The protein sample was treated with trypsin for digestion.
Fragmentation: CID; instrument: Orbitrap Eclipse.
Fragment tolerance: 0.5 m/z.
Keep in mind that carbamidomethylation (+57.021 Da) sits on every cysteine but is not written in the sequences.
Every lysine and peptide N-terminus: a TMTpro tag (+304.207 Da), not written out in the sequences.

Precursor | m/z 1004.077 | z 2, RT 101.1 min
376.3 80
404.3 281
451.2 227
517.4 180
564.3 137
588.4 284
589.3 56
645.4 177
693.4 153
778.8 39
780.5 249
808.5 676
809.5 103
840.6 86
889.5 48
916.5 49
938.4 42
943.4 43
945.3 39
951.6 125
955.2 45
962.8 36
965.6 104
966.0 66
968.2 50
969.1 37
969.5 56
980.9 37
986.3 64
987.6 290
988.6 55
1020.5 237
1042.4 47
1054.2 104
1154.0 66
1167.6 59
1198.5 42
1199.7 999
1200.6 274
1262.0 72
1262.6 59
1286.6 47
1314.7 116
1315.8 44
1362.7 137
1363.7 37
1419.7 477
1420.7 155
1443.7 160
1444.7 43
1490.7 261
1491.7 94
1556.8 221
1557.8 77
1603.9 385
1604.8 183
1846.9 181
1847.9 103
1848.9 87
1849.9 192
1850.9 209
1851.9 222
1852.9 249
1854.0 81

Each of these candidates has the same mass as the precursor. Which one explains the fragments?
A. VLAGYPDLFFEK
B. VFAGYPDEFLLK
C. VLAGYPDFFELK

The answer is VLAGYPDFFELK, option C. Number of matched b and y ions: 14 for A, 8 for B and 20 for C.

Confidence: firm, 99%
Explained peaks: 376.3 a1 | 404.3 b1 | 451.2 y1 | 517.4 b2 | 564.3 y2 | 588.4 b3 | 589.3 b3 iso1 | 645.4 b4 | 693.4 y3 | 780.5 a5 | 808.5 b5 | 809.5 b5 iso1 | 840.6 y4 | 969.5 y5-H2O | 987.6 y5 | 988.6 y5 iso1 | 1020.5 b7 | 1167.6 b8 | 1199.7 y7 | 1200.6 y7 iso1 | 1314.7 b9 | 1315.8 b9 iso1 | 1362.7 y8 | 1363.7 y8 iso1 | 1419.7 y9 | 1420.7 y9 iso1 | 1443.7 b10 | 1444.7 b10 iso1 | 1490.7 y10 | 1491.7 y10 iso1 | 1556.8 b11 | 1557.8 b11 iso1 | 1603.9 y11 | 1604.8 y11 iso1